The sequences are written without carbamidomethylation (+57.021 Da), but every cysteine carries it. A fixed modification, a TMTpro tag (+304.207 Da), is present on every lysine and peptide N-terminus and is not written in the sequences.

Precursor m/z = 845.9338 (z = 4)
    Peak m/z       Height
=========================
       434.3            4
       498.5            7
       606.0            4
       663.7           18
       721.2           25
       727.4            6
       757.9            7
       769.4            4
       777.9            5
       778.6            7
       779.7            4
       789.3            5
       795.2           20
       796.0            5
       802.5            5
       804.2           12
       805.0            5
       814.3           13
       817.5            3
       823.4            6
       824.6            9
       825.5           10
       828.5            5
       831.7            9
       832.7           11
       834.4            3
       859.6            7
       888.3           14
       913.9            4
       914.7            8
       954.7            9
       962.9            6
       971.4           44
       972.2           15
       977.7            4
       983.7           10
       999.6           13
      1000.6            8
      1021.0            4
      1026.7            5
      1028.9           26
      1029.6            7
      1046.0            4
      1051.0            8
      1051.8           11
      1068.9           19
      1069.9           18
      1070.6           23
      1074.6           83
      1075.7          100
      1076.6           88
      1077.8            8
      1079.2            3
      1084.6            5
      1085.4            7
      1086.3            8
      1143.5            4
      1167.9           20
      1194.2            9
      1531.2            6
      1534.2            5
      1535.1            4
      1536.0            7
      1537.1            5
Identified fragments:
999.6	y8
804.2	y14++
832.7	y15++
913.9	y16++
971.4	y17++
1028.9	y18++
1086.3	y19++
434.3	b1
606.0	b5++
663.7	b6++
721.2	b7++
777.9	b8++
888.3	b10++
1000.6	y8 M+1
Interpretation: EKETNDDNYGPGPSLRPPNVACWR
P(correct): 0.99
Lower-ranked matches: nothing close
Mods: only the fixed ones
Elemental formula: C134[13C]14H228N38[15N]4O46S
Theoretical neutral mass: 3379.6865 Da
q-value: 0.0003
Protein's organism: Homo sapiens
Order taken from the database: K2-N5, P11-R16, P17-R24

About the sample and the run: Source species: Homo sapiens. The sample: strain: Ramos; material: cells. Digestion protease: trypsin. Fragmentation was done with CID. Expect fragment mass errors of up to 0.5 m/z.